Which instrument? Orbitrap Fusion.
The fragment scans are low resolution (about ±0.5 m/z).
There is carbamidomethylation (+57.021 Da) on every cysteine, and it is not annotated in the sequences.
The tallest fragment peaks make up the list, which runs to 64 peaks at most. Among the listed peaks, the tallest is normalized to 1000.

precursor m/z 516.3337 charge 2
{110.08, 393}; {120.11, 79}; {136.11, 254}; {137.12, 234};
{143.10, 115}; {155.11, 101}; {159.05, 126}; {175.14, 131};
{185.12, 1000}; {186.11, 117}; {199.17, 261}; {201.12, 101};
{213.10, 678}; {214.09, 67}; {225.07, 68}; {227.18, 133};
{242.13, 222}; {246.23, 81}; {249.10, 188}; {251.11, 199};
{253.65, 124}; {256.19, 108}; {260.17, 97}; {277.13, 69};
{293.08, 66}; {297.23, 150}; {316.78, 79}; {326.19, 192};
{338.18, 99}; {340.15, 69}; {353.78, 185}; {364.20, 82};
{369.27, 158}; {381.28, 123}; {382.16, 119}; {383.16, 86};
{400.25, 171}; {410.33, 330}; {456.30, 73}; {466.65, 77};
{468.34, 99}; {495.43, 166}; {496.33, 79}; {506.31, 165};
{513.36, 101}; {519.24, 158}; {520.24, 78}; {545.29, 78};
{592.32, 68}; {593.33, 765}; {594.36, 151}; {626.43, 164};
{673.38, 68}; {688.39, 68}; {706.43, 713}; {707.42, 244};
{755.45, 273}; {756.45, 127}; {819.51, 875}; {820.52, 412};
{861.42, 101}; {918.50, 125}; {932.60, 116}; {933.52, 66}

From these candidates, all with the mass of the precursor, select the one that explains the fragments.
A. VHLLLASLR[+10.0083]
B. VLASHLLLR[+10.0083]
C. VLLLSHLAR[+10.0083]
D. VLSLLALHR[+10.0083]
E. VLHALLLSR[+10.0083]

C, which is VLLLSHLAR[+10.0083].

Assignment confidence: 99%
Peak labels:
- Imm-H, 110.08
- y_1 or a_2, 185.12
- b_2, 213.10
- y_4(2+), 253.65
- y_2, 256.19
- y_5(2+), 297.23
- b_3, 326.19
- y_6(2+), 353.78
- y_3, 369.27
- y_7(2+), 410.33
- y_4, 506.31
- y_5, 593.33
- y_5+i, 594.36
- y_6-H2O, 688.39
- y_6, 706.43
- y_6+i, 707.42
- y_7, 819.51
- y_7+i, 820.52
- y_8, 932.60
- y_8+i, 933.52